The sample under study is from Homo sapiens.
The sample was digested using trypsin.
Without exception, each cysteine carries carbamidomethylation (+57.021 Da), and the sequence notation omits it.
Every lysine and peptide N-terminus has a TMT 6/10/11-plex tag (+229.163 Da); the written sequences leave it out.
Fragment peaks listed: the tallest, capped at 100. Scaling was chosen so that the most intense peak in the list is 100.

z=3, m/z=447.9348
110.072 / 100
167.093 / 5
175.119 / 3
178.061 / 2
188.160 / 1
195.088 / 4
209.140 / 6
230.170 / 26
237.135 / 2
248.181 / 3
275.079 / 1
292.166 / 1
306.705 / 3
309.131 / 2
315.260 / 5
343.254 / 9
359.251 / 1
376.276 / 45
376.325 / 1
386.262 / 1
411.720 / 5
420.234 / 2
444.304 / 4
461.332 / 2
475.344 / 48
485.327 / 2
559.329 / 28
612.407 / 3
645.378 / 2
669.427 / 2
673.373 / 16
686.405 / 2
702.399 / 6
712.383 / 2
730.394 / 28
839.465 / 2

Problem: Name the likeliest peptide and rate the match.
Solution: LTDNGHVK
Confidence: high, 99%

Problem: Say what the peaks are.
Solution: 110.072 = imm. H, 167.093 = int(GH-CO), 195.088 = int(GH), 209.140 = int(HV-CO), 230.170 = tag ion, 237.135 = int(HV), 306.705 = y3++, 309.131 = int(NGH), 315.260 = a1, 343.254 = b1, 359.251 = y1-NH3, 376.276 = y1, 444.304 = b2, 475.344 = y2, 559.329 = b3, 612.407 = y3, 645.378 = a4, 669.427 = y4, 673.373 = b4, 702.399 = a5, 712.383 = b5-H2O, 730.394 = b5

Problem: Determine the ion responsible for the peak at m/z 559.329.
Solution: mz=559.329; ion=b3; description=the first 3 residues (LTD), charge 1+

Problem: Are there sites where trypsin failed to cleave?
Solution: Count: 0.

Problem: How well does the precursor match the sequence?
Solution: Since the calculated m/z is 447.9345, the error works out to +0.6 ppm.